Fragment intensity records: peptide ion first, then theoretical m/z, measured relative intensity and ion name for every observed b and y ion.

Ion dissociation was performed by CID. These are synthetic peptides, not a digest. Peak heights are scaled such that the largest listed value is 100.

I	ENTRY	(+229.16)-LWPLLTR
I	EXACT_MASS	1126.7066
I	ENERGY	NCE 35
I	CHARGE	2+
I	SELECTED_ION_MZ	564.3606
#peak_mz,Int. %,assignment
175.12,13.0,y1
276.17,3.0,y2
300.20,3.0,y5++
343.25,53.0,b1
389.25,3.0,y3
502.33,7.0,y4
529.33,64.0,b2
599.39,70.0,y5
626.39,3.0,b3
739.47,58.0,b4
785.47,100.0,y6
852.55,48.0,b5
953.60,29.0,b6

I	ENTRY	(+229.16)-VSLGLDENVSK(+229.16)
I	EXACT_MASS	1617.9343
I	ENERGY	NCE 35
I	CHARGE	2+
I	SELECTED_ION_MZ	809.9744
#peak_mz,Int. %,assignment
329.24,60.0,b1
376.28,35.0,y1
416.27,53.0,b2
463.31,72.0,y2
529.35,55.0,b3
545.80,1.0,y8++
562.38,25.0,y3
586.38,54.0,b4
645.86,3.0,y10++
676.42,62.0,y4
699.46,42.0,b5
805.46,25.0,y5
814.49,40.0,b6
920.49,57.0,y6
943.53,41.0,b7
1033.57,20.0,y7
1057.57,27.0,b8
1090.59,84.0,y8
1156.64,30.0,b9
1203.68,25.0,y9
1243.67,15.0,b10
1290.71,100.0,y10

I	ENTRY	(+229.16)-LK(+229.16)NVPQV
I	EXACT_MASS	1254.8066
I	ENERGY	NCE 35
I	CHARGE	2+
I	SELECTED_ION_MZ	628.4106
#peak_mz,Int. %,assignment
246.14,2.0,y2
343.20,37.0,y3
442.27,5.0,y4
457.32,100.0,b4++
505.84,8.0,b5++
556.31,11.0,y5
569.87,67.0,b6++
700.51,5.0,b2
814.56,21.0,b3
913.57,90.0,y6

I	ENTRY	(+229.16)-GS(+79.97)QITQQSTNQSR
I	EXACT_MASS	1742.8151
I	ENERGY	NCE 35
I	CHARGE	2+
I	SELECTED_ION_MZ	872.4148
#peak_mz,Int. %,assignment
262.15,4.0,y2
287.19,11.0,b1
346.67,2.0,y6++
390.21,9.0,y3
454.19,16.0,b2
474.73,2.0,y8++
504.25,16.0,y4
582.25,4.0,b3
605.30,22.0,y5
692.33,53.0,y6
695.33,48.0,b4
796.38,6.0,b5
820.39,42.0,y7
924.44,16.0,b6
948.45,48.0,y8
1049.50,100.0,y9
1052.50,31.0,b7
1139.53,2.0,b8
1162.58,33.0,y10
1240.58,2.0,b9
1290.64,67.0,y11
1354.62,7.0,b10
1457.64,3.0,y12
1482.68,7.0,b11
1569.71,4.0,b12

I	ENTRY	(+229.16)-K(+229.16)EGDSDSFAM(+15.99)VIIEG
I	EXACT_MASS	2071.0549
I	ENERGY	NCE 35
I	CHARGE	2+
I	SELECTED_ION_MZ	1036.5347
#peak_mz,Int. %,assignment
587.43,1.0,b1
589.31,1.0,b7++
662.84,2.0,b8++
698.36,11.0,b9++
716.47,2.0,b2
771.88,42.0,b10++
773.49,1.0,b3
821.41,73.0,b11++
877.96,100.0,b12++
888.52,15.0,b4
934.50,50.0,b13++
975.55,1.0,b5
982.49,1.0,y9
999.02,51.0,b14++
1090.58,12.0,b6
1177.61,1.0,b7
1324.68,3.0,b8
1395.72,4.0,b9
1542.75,2.0,b10
1641.82,2.0,b11

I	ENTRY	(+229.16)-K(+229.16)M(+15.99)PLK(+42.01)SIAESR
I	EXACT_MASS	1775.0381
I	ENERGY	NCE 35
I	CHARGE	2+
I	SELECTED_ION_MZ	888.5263
#peak_mz,Int. %,assignment
262.15,35.0,y2
288.16,4.0,y5++
331.68,6.0,y6++
391.19,7.0,y3
462.23,14.0,y4
473.27,5.0,y8++
557.86,9.0,b5++
575.31,13.0,y5
587.43,100.0,b1
601.37,7.0,b6++
657.91,20.0,b7++
662.35,33.0,y6
693.43,16.0,b8++
734.46,44.0,b2
757.95,23.0,b9++
801.47,37.0,b10++
831.52,11.0,b3
832.45,30.0,y7
944.60,15.0,b4
945.54,8.0,y8
1042.59,99.0,y9
1114.71,18.0,b5
1189.62,37.0,y10
1201.74,10.0,b6
1314.82,13.0,b7
1385.86,12.0,b8
1514.90,61.0,b9
1601.93,23.0,b10

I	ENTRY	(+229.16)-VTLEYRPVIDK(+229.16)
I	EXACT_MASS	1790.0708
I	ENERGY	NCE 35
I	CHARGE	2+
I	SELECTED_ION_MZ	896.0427
#peak_mz,Int. %,assignment
329.24,11.0,b1
376.28,63.0,y1
430.29,6.0,b2
491.30,6.0,y2
496.29,4.0,b6++
543.37,5.0,b3
544.82,1.0,b7++
560.34,16.0,y7++
594.35,2.0,b8++
604.39,3.0,y3
624.86,2.0,y8++
650.89,4.0,b9++
672.41,36.0,b4
681.40,1.0,y9++
703.46,1.0,y4
708.41,100.0,b10++
731.93,3.0,y10++
800.51,36.0,y5
835.48,6.0,b5
956.61,2.0,y6
991.58,13.0,b6
1088.63,2.0,b7
1119.67,25.0,y7
1187.70,2.0,b8
1248.71,7.0,y8
1300.78,5.0,b9
1361.80,2.0,y9
1415.81,77.0,b10
1462.85,20.0,y10

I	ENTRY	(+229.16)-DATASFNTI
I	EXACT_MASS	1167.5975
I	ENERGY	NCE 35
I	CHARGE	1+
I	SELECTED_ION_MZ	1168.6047
#peak_mz,Int. %,assignment
345.20,13.0,b1
416.23,13.0,b2
517.28,30.0,b3
588.32,46.0,b4
675.35,55.0,b5
822.42,47.0,b6
824.41,4.0,y8
936.46,100.0,b7
1037.51,82.0,b8

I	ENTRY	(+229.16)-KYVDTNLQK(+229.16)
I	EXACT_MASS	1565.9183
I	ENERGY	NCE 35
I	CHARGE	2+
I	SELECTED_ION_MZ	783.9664
#peak_mz,Int. %,assignment
376.28,33.0,y1
474.27,2.0,y6++
475.76,2.0,b6++
504.33,15.0,y2
521.33,10.0,b2
523.81,1.0,y7++
596.33,2.0,b8++
605.34,3.0,y8++
617.42,10.0,y3
620.40,13.0,b3
731.46,16.0,y4
735.42,100.0,b4
832.51,72.0,y5
836.47,5.0,b5
947.54,13.0,y6
950.51,7.0,b6
1046.60,6.0,y7
1063.60,7.0,b7
1191.66,8.0,b8
1209.67,4.0,y8

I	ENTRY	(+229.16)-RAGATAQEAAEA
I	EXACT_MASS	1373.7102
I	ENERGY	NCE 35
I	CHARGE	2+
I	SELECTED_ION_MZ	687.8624
#peak_mz,Int. %,assignment
386.27,1.0,b1
443.26,5.0,b7++
457.31,2.0,b2
507.78,36.0,b8++
543.30,41.0,b9++
578.82,47.0,b10++
585.37,2.0,b4
618.27,2.0,y6
643.34,100.0,b11++
757.45,2.0,b6
885.51,5.0,b7
1014.55,4.0,b8
1085.59,4.0,b9
1156.63,4.0,b10

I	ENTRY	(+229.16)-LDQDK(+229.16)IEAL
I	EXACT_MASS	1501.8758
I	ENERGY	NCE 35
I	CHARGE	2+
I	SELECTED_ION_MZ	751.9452
#peak_mz,Int. %,assignment
343.25,7.0,b1
458.28,33.0,b2
459.28,8.0,y6++
529.82,13.0,b5++
586.34,29.0,b3
650.88,100.0,b7++
686.40,66.0,b8++
701.37,49.0,b4
802.52,40.0,y5
917.55,4.0,y6
1045.61,21.0,y7
1160.64,9.0,y8
1171.71,1.0,b6